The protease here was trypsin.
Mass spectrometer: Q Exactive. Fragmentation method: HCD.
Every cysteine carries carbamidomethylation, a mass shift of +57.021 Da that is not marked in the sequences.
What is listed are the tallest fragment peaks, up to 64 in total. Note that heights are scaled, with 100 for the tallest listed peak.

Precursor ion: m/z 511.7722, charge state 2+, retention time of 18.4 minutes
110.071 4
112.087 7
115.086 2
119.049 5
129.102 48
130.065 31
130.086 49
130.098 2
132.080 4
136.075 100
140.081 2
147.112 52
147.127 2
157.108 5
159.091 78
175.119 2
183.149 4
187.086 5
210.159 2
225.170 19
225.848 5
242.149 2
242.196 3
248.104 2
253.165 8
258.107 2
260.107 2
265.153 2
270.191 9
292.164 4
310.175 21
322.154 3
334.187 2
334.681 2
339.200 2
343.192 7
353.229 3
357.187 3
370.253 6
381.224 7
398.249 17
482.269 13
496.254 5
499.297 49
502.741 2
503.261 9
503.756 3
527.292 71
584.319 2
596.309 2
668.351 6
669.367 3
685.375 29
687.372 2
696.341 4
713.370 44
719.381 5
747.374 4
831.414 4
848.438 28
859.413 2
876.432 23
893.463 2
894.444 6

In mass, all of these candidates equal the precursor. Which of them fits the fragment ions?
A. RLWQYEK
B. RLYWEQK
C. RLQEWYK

C = RLQEWYK. How many b and y ions match? 3 for A, 4 for B and 9 for C.

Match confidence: very high
Ions assigned:
| m/z | ion |
|---|---|
| 136.075 | immonium Y |
| 159.091 | immonium W |
| 527.292 | b4+ |
| 147.112 | y1+ |
| 130.086 | y1-NH3+ |
| 499.297 | a4+ |
| 129.102 | y1-H2O+ |
| 713.370 | b5+ |
| 685.375 | a5+ |
| 848.438 | a6+ |
| 876.432 | b6+ |
| 310.175 | y2+ |
| 398.249 | b3+ |
| 270.191 | b2+ |
| 503.261 | precursor-NH3++ |
| 253.165 | b2-NH3+ |
| 381.224 | b3-NH3+ |
| 112.087 | immonium R-NH3 |
| 370.253 | a3+ |
| 496.254 | y3+ |
| 292.164 | y2-H2O+ |
| 696.341 | b5-NH3+ |
| 242.196 | a2+ |
| 357.187 | b5++ |
| 258.107 | int QE |
| 242.149 | int LQ |
| 859.413 | b6-NH3+ |